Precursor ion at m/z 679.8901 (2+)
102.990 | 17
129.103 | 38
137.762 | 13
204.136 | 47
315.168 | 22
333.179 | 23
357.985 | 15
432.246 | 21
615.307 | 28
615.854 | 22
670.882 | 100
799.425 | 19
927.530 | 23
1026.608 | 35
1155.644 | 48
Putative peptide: ETIRAEVKVEGK - strong, 90%
PTMs: none
Molecular formula: C58H103N17O20
Calculated monoisotopic mass: 1357.7565 Da
Mass error: +6.7 ppm
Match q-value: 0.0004
Observed mass: 1357.766 Da
Residues the ladder does not order: E1-V7, G11-K12
Peak labels: 204.14 y2 +GK, 333.18 y3 +E, 432.25 y4 +V, 799.43 b7, 927.53 b8 +K, 1026.61 b9 +V, 1155.64 b10 +E, 129.10 y1-H2O, 315.17 y3-H2O, 670.88 precursor-H2O 2+

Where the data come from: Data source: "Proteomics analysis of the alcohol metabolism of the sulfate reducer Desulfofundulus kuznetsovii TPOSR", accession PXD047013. The biological source of the sample is Desulfofundulus sp. TPOSR. Sample conditions: strain: TPOSR (DSM 110707); genome: GCF_011393055.1; material: cells; treatment: lactate (20 mM) as electron donor; time: mid-exponential phase. Enzyme used for proteolysis: trypsin. Measured on Orbitrap Exploris 480 (HCD).